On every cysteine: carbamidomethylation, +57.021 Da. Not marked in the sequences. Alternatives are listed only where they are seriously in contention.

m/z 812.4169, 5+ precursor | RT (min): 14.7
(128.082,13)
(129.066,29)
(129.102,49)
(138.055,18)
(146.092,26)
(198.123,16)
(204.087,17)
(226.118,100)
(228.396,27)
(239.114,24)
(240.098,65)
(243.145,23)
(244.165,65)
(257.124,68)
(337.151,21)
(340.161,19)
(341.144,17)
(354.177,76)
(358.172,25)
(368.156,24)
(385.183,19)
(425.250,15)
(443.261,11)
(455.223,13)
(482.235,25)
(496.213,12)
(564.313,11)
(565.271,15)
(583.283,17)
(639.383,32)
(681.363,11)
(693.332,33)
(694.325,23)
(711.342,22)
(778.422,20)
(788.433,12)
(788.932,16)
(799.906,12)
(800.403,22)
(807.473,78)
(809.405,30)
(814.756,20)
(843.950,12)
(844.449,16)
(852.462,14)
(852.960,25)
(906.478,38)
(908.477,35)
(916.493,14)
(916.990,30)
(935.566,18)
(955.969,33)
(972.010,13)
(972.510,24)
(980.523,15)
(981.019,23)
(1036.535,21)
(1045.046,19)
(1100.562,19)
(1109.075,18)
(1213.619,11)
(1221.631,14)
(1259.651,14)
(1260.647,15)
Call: QQTPQQPQAKPQQQPQQQ(+0.98)QQQQQQQQKPAPVAQPK
Confidence in the match: outside chance, 30%
Also possible: QQTPQQPQAKPQQQPQQQQ(+0.98)QQQQQQQKPAPVAQPK - outside chance, 20%; QQTPQQPQAKPQQQPQQQQQ(+0.98)QQQQQQKPAPVAQPK - outside chance, 10%; QQTPQQPQAKPQQQPQQQQQQ(+0.98)QQQQQKPAPVAQPK - outside chance, 5%; none of these - outside chance, 35%
Fragment matches under the best match: y1-H2O (129.10); internal-PQ-CO (198.12); internal-PQ (226.12); b2-H2O (239.11); b2-NH3 (240.10); y2 (244.17); b2 (257.12); b3-H2O (340.16); b3-NH3 (341.14); internal-PQQ (354.18); b3 (358.17); internal-QQQ (385.18); y4-H2O (425.25); y4 (443.26); b4 (455.22); internal-QQPQ (482.24); internal-PAPVAQ (564.31); b5-H2O (565.27); b5 (583.28); y6 (639.38); b6-H2O (693.33); b6 (711.34); y14²⁺ (788.43); y14²⁺ 13C (788.93); b14-H2O²⁺ (799.91); b14-NH3²⁺ (800.40); y8 (807.47); y21³⁺ (814.76); y15-NH3²⁺ (843.95); y15-NH3²⁺ 13C (844.45); y15²⁺ (852.46); y15²⁺ 13C (852.96); y16²⁺ (916.49); y16²⁺ 13C (916.99); y9 (935.57); y17-NH3²⁺ (972.01); y17-NH3²⁺ 13C (972.51); y17²⁺ (980.52); y17²⁺ 13C (981.02); y18-NH3²⁺ (1036.54); y18²⁺ (1045.05); y19-NH3²⁺ (1100.56); y19²⁺ (1109.08); y21²⁺ (1221.63)

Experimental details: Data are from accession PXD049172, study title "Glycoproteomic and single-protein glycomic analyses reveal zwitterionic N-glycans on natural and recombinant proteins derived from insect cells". Species in the dataset: Spodoptera frugiperda and Trichoplusia ni. Digested with trypsin. What were the spectra measured on? Orbitrap Exploris 480.